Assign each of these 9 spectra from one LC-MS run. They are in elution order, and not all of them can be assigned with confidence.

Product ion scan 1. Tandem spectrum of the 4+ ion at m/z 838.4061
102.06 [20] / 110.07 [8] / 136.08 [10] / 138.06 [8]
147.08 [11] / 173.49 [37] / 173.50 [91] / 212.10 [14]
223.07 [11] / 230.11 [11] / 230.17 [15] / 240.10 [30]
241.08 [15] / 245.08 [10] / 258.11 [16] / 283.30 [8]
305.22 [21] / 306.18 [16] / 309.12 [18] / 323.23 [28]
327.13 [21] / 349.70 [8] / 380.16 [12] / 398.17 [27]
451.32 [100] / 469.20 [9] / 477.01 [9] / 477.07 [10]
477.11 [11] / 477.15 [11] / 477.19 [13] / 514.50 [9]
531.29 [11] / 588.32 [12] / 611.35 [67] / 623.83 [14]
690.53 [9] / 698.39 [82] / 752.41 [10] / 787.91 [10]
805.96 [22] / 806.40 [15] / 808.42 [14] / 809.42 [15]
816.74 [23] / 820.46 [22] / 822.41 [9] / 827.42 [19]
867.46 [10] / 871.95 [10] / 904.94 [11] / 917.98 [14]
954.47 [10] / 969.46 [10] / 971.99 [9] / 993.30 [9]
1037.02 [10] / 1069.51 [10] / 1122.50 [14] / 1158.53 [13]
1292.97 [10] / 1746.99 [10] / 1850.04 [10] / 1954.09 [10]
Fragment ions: y1 = 451.32, y2 = 611.35, y2++ = 306.18, y3 = 698.39, y3++ = 349.70, y4 = 827.42, y7 = 1158.53, y4-H2O = 809.42, b13-H2O++ = 822.41, b14-H2O++ = 871.95, b16-NH3++ = 971.99, b17-H2O++ = 1037.02, internal-SAA-H2O = 212.10, internal-SAA = 230.11, Imm-E = 102.06, Imm-H = 110.07, intact tag = 305.22
ID: (tmtpro)-EQSAAVANQHSSFVAQMTSDEESC(cam)K(tmtpro) with an M+1 precursor, probability 55%

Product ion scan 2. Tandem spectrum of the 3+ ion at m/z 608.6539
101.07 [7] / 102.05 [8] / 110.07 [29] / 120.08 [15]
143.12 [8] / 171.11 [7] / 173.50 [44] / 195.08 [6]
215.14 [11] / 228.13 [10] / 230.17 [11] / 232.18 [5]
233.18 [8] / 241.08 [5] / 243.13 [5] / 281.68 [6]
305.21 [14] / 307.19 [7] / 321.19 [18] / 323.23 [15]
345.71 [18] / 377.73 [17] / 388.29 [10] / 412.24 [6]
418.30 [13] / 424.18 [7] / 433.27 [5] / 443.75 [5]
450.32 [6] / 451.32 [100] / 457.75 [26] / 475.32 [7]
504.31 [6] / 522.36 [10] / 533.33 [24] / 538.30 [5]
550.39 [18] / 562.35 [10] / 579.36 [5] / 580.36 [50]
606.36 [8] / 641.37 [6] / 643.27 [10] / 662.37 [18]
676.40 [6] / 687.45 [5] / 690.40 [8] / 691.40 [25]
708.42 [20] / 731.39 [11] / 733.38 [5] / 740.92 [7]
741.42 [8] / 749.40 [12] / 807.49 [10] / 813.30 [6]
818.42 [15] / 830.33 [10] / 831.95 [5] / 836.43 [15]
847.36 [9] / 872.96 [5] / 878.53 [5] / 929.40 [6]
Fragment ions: y1 = 451.32, y2 = 580.36, y3 = 708.42, y4 = 807.49, y5 = 878.53, b2 = 243.13, b6 = 643.27, b8 = 847.36, y2-H2O = 562.35, y2-H2O++ = 281.68, y3-NH3 = 691.40, y3-H2O++ = 345.71, b8-NH3 = 830.33, b9-NH3 = 929.40, a2 = 215.14, internal-GVA = 228.13, Imm-Q = 101.07, Imm-E = 102.05, Imm-F = 120.08, intact tag = 305.21
ID: IEDGNNFGVAVQEK(tmtpro), probability 99%
Molecular formula: C73[13C]7H127N19[15N]2O27 | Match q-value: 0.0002 | Order not fixed by the main ion series: I1-E2, D3-N6, F7-G8

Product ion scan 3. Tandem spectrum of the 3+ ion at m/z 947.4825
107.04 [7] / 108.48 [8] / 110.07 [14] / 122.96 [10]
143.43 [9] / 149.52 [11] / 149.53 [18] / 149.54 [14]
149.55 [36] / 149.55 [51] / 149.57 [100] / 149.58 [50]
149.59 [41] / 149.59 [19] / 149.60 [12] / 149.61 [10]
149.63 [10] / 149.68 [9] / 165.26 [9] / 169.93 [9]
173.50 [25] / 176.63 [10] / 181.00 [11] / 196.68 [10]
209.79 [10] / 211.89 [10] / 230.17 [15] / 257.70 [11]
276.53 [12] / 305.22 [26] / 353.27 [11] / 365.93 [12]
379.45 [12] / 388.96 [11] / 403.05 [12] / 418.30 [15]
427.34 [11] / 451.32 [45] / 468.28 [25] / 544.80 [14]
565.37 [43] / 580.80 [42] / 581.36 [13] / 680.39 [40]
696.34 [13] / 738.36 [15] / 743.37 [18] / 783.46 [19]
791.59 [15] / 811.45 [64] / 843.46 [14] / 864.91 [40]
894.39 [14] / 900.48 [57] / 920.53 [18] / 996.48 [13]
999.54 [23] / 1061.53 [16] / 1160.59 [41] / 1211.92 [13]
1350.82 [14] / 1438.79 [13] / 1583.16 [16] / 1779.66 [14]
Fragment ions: y1 = 451.32, y2 = 565.37, y3 = 680.39, y4 = 843.46, y5 = 900.48, y6 = 999.54, b1 = 468.28, b2 = 581.36, b4 = 811.45, b7 = 1160.59, b7++ = 580.80, b10++ = 743.37, b12++ = 864.91, a4 = 783.46, Imm-H = 110.07, intact tag = 305.22
ID: (tmtpro)-YLTEHPDPNNENIVGYN(deam)NK(tmtpro), probability 98%
Molecular formula: C113[13C]14H192N28[15N]4O41 | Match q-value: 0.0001 | Order not fixed by the main ion series: T3-E4, H5-D7, P8-N10, E11-N12

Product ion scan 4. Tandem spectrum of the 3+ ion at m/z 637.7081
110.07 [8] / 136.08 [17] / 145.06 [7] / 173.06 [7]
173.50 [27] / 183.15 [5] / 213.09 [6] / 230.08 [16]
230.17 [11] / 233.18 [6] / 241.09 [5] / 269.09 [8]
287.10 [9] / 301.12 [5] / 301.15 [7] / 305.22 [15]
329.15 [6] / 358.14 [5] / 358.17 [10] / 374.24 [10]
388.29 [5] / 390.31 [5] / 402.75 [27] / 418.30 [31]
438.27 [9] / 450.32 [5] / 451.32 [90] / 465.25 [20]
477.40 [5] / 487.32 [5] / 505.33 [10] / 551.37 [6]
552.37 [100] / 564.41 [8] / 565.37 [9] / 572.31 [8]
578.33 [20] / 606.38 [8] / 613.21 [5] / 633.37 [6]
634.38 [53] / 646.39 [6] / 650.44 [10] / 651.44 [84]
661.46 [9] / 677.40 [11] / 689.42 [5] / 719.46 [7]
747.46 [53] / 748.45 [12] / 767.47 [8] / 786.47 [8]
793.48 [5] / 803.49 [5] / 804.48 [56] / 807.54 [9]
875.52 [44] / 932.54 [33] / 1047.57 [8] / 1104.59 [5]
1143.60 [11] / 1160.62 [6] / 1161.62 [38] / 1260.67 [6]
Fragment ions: y1 = 451.32, y2 = 552.37, y3 = 651.44, y5 = 807.54, b1 = 418.30, b2 = 505.33, b3 = 634.38, b4 = 747.46, b5 = 804.48, b6 = 875.52, b7 = 932.54, b8 = 1047.57, b9 = 1104.59, b10 = 1161.62, b2-H2O = 487.32, b5-H2O = 786.47, b10-H2O = 1143.60, a1 = 390.31, a3 = 606.38, a4 = 719.46, internal-GN(deam)-CO = 145.06, internal-GN(deam) = 173.06, internal-GN(deam)G = 230.08, internal-GN(deam)GG = 287.10, internal-GAGN(deam) = 301.12, internal-N(deam)GGV = 329.15, intact tag = 305.22
ID: (tmtpro)-ISELGAGN(deam)GGVVTK(tmtpro), probability 98%
Molecular formula: C71[13C]14H145N17[15N]4O27 | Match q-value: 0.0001 | Order not fixed by the main ion series: none

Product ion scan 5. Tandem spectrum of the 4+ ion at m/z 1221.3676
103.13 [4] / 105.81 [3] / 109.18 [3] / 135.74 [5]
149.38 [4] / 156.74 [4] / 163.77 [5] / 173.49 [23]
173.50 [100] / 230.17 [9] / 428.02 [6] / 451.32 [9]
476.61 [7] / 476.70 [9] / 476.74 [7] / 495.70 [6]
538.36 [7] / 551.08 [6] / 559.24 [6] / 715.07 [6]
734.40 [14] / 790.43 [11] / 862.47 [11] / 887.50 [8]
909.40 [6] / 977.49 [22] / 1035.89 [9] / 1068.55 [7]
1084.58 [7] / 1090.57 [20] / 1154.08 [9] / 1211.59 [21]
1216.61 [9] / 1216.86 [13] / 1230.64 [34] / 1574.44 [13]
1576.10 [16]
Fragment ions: y1 = 451.32, y2 = 538.36, y8 = 1084.58, y18++ = 1230.64, b5 = 790.43, b7 = 1068.55, b15++ = 1154.08, b16++ = 1211.59, parent-H2O++++ = 1216.61, parent-NH3++++ = 1216.86
ID: (tmtpro)-GEVAEMFSYEESNPK(tmtpro)DPAAETESK(tmtpro)EESTEASASK(tmtpro) with an M+1 precursor, probability 60%

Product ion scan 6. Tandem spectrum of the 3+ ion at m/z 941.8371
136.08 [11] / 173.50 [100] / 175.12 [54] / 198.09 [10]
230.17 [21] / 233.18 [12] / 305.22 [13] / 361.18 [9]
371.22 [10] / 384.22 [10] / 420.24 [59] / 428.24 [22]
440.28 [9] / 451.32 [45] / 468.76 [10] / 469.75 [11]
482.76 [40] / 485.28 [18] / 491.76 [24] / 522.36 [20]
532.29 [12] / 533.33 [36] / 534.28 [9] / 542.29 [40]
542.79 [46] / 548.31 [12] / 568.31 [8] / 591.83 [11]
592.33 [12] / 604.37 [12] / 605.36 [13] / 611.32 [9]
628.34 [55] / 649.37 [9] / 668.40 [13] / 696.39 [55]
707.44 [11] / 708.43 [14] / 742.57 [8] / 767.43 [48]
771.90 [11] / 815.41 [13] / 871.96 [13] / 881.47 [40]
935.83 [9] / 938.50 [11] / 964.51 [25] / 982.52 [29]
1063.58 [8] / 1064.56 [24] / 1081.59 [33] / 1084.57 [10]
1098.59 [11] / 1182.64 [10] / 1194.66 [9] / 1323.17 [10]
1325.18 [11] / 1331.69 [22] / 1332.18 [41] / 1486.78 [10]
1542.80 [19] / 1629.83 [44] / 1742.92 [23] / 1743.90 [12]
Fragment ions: none made
ID: no peptide assigned

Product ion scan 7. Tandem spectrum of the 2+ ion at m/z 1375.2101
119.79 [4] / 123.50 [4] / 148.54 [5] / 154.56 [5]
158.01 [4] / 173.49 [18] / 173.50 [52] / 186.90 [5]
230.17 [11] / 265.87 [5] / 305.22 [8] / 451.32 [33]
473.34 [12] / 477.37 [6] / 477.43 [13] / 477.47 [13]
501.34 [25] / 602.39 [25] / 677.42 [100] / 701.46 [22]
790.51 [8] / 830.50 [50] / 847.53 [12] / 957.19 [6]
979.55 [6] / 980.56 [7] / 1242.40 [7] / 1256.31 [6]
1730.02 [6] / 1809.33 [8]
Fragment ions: y1 = 451.32, y3 = 677.42, y4 = 790.51, y5 = 847.53, b2 = 501.34, b3 = 602.39, b4 = 701.46, b5 = 830.50, a2 = 473.34, intact tag = 305.22
ID: (tmtpro)-PVTVEPMDQLDDEEGLPEK(tmtpro), probability 90%
Molecular formula: C107[13C]14H195N23[15N]4O42S | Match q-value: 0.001 | Order not fixed by the main ion series: P1-V2, P6-E14, P17-E18

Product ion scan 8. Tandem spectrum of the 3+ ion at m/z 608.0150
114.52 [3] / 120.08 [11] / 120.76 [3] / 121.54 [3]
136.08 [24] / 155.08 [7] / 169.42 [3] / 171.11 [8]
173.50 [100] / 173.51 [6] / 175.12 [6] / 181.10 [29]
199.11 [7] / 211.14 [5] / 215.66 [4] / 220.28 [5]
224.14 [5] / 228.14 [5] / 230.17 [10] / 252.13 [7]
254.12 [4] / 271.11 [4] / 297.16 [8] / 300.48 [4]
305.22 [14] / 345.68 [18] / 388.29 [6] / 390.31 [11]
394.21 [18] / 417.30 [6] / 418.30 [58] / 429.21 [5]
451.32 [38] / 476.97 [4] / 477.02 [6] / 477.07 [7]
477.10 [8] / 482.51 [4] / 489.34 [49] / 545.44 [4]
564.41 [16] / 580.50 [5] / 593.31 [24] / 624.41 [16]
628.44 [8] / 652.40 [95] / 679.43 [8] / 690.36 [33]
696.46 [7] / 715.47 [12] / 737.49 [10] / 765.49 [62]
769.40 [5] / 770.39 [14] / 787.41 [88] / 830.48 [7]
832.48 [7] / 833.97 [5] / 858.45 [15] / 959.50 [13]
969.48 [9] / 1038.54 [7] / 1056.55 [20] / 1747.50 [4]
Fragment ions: y1 = 175.12, y5 = 593.31, y5++ = 297.16, y6 = 690.36, y6++ = 345.68, y7 = 787.41, y7++ = 394.21, y8 = 858.45, y9 = 959.50, y10 = 1056.55, b1 = 418.30, b2 = 489.34, b3 = 652.40, b4 = 765.49, y7-H2O = 769.40, y7-NH3 = 770.39, y10-H2O = 1038.54, a1 = 390.31, a3 = 624.41, a4 = 737.49, internal-PT-CO = 171.11, internal-PT-H2O = 181.10, internal-PT = 199.11, internal-LP = 211.14, internal-PPFS = 429.21, Imm-F = 120.08, Imm-Y = 136.08, intact tag = 305.22
ID: (tmtpro)-LAYLPTAPPPFSSR with an M+1 precursor, probability 99%
Molecular formula: C80[13C]7H134N18[15N]2O22 | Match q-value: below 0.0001 | Order not fixed by the main ion series: P10-S13

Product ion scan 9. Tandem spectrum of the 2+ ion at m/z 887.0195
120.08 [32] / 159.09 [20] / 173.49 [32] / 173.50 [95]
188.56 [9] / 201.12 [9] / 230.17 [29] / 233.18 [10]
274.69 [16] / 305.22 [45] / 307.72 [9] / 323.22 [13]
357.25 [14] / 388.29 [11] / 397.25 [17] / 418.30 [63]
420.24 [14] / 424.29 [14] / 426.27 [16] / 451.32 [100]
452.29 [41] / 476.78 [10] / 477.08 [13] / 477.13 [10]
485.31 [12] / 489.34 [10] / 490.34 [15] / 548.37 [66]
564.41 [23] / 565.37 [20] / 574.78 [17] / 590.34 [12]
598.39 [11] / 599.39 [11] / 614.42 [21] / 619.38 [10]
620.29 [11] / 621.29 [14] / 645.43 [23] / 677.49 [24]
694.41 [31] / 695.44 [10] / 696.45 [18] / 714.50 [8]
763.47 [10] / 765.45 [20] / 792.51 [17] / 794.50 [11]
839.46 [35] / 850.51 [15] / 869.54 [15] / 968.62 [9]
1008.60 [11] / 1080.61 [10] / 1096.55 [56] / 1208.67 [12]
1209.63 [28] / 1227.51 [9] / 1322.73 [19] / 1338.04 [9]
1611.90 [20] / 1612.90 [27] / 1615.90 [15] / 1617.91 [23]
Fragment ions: y1 = 451.32, y2 = 564.41, y3 = 677.49, y4 = 792.51, y6 = 1008.60, y8 = 1208.67, b1 = 452.29, b2 = 565.37, b3 = 694.41, b4 = 765.45, b7 = 1096.55, b8 = 1209.63, b9 = 1322.73, a1 = 424.29, Imm-F = 120.08, intact tag = 305.22
ID: (tmtpro)-FLQ(deam)ASEDLLK(tmtpro), probability 99%
Molecular formula: C69[13C]14H135N13[15N]4O24 | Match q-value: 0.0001 | Order not fixed by the main ion series: S5-E6

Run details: The sample comes from Mus musculus. Cells lysed in 2% SDS/TCEP buffer with protease and phosphatase inhibitors, boiled, clarified; protein digested and analysed by LC-MS/MS on an Orbitrap Fusion, likely isobaric-labelled multiplexes with peptide fractions. The sample was digested using trypsin. For these measurements the instrument was Orbitrap Fusion and fragmentation was done by HCD.